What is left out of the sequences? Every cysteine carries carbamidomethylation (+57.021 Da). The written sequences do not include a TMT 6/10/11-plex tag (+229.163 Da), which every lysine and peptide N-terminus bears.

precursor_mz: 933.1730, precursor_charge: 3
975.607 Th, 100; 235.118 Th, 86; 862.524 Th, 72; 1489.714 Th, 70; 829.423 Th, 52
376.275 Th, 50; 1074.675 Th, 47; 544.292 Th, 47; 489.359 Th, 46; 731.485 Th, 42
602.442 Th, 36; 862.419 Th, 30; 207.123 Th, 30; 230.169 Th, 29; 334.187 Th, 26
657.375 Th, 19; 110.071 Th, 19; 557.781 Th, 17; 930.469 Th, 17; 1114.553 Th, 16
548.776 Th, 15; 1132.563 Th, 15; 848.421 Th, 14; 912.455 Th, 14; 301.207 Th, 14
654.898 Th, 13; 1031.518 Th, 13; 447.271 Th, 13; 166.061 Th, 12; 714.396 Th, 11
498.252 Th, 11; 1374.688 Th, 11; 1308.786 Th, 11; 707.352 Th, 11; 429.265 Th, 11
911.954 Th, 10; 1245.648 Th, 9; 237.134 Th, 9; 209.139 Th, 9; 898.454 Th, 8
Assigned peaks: 376.28 y1 +K | 489.36 y2 +L | 602.44 y3 +I | 731.49 y4 +E | 862.52 y5 +M | 975.61 y6 +I | 1074.68 y7 +V | 1308.79 y9 +PH | 654.90 y9 2+ | 301.21 b1 +A | 429.27 b2 +Q | 544.29 b3 +D | 657.38 b4 +L | 714.40 b5 +G | 829.42 b6 +D | 930.47 b7 +T | 1031.52 b8 +T | 1132.56 b9 +T | 1245.65 b10 +L | 1374.69 b11 +E | 1489.71 b12 +D | 862.42 b14 2+ +PH | 911.95 b15 2+ +V | 912.46 b7-H2O | 1114.55 b9-H2O | 207.12 internal PH-CO | 209.14 internal HV-CO | 235.12 internal PH | 237.13 internal HV | 334.19 internal PHV | 447.27 internal PHVI | 707.35 internal PHVIME | 110.07 imm H | 230.17 intact tag
Peptide: AQDLGDTTTLEDPHVIMEILK
Confidence in the match: 99%
Mods: only the fixed ones; Mass error: -0.5 ppm; Matched intensity: 93%; Bond coverage: 19 of 20; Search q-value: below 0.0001; From protein: Acetyl-coenzyme A synthetase (ACSS1, A0ABI7VY41); Location: 719-739; Taxon: Felis catus; Order not fixed by the main ion series: P13-H14

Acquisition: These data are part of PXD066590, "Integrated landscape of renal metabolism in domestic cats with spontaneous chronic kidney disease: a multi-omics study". The origin of the sample is Felis catus. Digestion protease: trypsin. The instrument in this experiment was Orbitrap Fusion Lumos.